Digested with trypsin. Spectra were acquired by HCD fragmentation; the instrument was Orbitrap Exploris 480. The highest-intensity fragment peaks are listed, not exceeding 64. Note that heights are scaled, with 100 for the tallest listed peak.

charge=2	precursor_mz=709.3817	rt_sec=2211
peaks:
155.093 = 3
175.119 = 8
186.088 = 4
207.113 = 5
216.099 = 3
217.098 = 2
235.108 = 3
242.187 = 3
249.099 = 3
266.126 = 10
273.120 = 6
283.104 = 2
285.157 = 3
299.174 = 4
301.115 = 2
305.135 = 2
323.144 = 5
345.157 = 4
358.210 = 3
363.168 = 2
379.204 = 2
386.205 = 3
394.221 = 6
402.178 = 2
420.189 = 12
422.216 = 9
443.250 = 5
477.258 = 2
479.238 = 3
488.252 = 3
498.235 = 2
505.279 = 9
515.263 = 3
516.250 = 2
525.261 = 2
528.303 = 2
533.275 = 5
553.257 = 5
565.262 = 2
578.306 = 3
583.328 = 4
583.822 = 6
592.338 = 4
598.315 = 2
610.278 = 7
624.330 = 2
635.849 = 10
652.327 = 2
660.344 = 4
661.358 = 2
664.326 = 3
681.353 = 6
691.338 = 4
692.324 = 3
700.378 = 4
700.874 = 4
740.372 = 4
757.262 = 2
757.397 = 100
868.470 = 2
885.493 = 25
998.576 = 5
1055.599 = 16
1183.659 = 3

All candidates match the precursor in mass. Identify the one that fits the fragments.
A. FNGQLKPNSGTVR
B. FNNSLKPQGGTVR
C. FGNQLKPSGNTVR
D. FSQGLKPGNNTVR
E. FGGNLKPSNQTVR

FSQGLKPGNNTVR (D). Ion matches (b and y): 2 for A, 2 for B, 2 for C, 16 for D and 2 for E.

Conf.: very high, 99%
What each peak is: 175.119 [y1] | 186.088 [internal-QG] | 207.113 [a2] | 216.099 [internal-SQ] | 217.098 [b2-H2O] | 235.108 [b2] | 242.187 [internal-LK] | 273.120 [internal-SQG] | 299.174 [internal-QGL] | 345.157 [b3-H2O] | 358.210 [y3-NH3] | 363.168 [b3] | 379.204 [y7(2+)] | 386.205 [internal-SQGL] | 402.178 [b4-H2O] | 420.189 [b4] | 443.250 [y8(2+)] | 505.279 [a5] | 515.263 [b5-H2O] | 516.250 [b5-NH3] | 528.303 [y10(2+)] | 533.275 [b5] | 583.328 [y11-H2O(2+)] | 583.822 [y11-NH3(2+)] | 592.338 [y11(2+)] | 635.849 [y12(2+)] | 660.344 [y6] | 700.378 [parent-H2O(2+)] | 700.874 [parent-NH3(2+)] | 740.372 [y7-NH3] | 757.397 [y7] | 868.470 [y8-NH3] | 885.493 [y8] | 998.576 [y9] | 1055.599 [y10] | 1183.659 [y11]